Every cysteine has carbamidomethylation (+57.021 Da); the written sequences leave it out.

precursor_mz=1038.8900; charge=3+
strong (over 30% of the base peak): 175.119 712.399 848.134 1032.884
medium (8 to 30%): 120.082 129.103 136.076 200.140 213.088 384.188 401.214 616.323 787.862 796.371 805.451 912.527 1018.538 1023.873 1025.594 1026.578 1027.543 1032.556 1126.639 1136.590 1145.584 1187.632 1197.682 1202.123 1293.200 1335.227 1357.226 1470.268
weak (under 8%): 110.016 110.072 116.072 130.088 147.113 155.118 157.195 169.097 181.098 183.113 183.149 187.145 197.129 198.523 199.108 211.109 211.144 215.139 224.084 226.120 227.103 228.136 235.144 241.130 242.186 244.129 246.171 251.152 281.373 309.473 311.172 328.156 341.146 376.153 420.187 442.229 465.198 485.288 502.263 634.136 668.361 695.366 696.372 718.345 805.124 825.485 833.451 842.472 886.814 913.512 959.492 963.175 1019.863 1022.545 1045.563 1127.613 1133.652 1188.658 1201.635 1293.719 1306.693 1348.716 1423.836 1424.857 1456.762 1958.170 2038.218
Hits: {"NLTQDEMQRMSTRVLLATLSIPITPER selected as M+1": "90%"}
Modifications: none | Formula: C132H229N39O43S2 | Theoretical neutral mass: 3112.6373 Da | Explained intensity: 53% | From protein: Eukaryotic translation initiation factor 3 subunit A (EIF3A, Q14152) | Taxon: Homo sapiens | Residues whose order the peaks leave open: N1-L2, T3-R13, P22-I23, P25-E26
Fragment assignments: 175.119 y1, 181.098 int(TP-H2O), 183.149 int(IP-CO), 187.145 int(LT-CO), 197.129 int(LT-H2O), 199.108 int(TP), 200.140 a2, 211.109 b2-NH3, 211.144 int(IP), 215.139 int(LT), 227.103 int(PE), 228.136 b2, 311.172 b3-H2O, 384.188 y3-NH3, 401.214 y3, 502.263 y4, 695.366 y6-NH3, 696.372 y6-NH3 iso1, 712.399 y6, 787.862 b13-NH3²⁺, 796.371 b13²⁺, 825.485 y7, 912.527 y8, 1025.594 y9, 1032.556 parent-H2O³⁺, 1032.884 parent-NH3³⁺, 1126.639 y10, 1136.590 b20-NH3²⁺, 1197.682 y11, 1201.635 b21²⁺, 1306.693 b23²⁺, 1348.716 b24-NH3²⁺, 1357.226 b24²⁺, 1423.836 y13, 1470.268 b26²⁺

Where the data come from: Sample source (organism): Homo sapiens. Digestion protease: trypsin. Method used for fragmentation: HCD.